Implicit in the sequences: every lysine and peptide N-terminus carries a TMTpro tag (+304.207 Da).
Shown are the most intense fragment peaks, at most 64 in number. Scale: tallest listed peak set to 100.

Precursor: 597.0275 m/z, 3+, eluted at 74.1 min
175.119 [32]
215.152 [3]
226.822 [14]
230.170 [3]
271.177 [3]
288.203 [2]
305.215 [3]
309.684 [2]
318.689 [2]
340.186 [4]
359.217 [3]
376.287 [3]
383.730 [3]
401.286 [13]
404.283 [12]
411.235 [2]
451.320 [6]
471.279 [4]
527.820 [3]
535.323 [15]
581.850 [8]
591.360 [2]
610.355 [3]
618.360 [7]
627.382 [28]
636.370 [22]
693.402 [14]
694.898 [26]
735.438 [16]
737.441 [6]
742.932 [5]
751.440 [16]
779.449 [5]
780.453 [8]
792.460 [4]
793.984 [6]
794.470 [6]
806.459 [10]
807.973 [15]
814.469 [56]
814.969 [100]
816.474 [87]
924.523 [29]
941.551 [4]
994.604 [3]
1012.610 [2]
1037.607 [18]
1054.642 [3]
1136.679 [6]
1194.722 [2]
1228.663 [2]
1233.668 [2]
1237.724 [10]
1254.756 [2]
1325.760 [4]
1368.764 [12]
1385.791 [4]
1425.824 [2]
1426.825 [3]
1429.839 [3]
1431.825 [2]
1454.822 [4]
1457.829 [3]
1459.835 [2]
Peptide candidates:
#1 VMTVLGTRPEIIR, probability 99%
Formula: C73[13C]7H142N20[15N]2O21S
Error: -0.5 ppm
Bond coverage: 9 of 12
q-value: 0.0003
Precursor neutral mass: 1788.061 Da
Order not shown by the fragments: G6-R8, P9-E10
Labelled peaks:
175.119 [32] y1
215.152 [3] unknown
226.822 [14] unknown
230.170 [3] unknown
271.177 [3] y2-NH3
288.203 [2] y2
305.215 [3] intact tag
309.684 [2] unknown
318.689 [2] unknown
340.186 [4] PEI internal
359.217 [3] unknown
376.287 [3] a1
383.730 [3] y6-NH3^2
401.286 [13] y3
404.283 [12] b1
411.235 [2] unknown
451.320 [6] unknown
471.279 [4] y8^2
527.820 [3] y9^2
535.323 [15] b2
581.850 [8] b8^2
591.360 [2] unknown
610.355 [3] y5-NH3
618.360 [7] b3-H2O
627.382 [28] y5
636.370 [22] b3
693.402 [14] y12^2
694.898 [26] b10^2
735.438 [16] b4
737.441 [6] unknown
742.932 [5] b11-NH3^2
751.440 [16] b11^2
779.449 [5] unknown
780.453 [8] unknown
792.460 [4] unknown
793.984 [6] unknown
794.470 [6] unknown
806.459 [10] unknown
807.973 [15] unknown
814.469 [56] unknown
814.969 [100] unknown
816.474 [87] unknown
924.523 [29] y8-NH3
941.551 [4] y8
994.604 [3] unknown
1012.610 [2] unknown
1037.607 [18] y9-NH3
1054.642 [3] y9
1136.679 [6] y10-NH3
1194.722 [2] unknown
1228.663 [2] unknown
1233.668 [2] unknown
1237.724 [10] y11-NH3
1254.756 [2] y11
1325.760 [4] unknown
1368.764 [12] y12-NH3
1385.791 [4] y12
1425.824 [2] unknown
1426.825 [3] unknown
1429.839 [3] unknown
1431.825 [2] unknown
1454.822 [4] unknown
1457.829 [3] unknown
1459.835 [2] unknown

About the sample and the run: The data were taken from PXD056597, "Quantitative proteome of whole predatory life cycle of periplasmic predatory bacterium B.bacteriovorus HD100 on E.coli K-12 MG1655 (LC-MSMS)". The biological material was derived from Bdellovibrio bacteriovorus HD100. Sample conditions: strain: HD100 and K-12 MG1655; material: cell pellet; genotype: wild type; medium: Ca/HEPES buffer. Protein digestion was performed with trypsin. Instrument of acquisition: Orbitrap Fusion Lumos.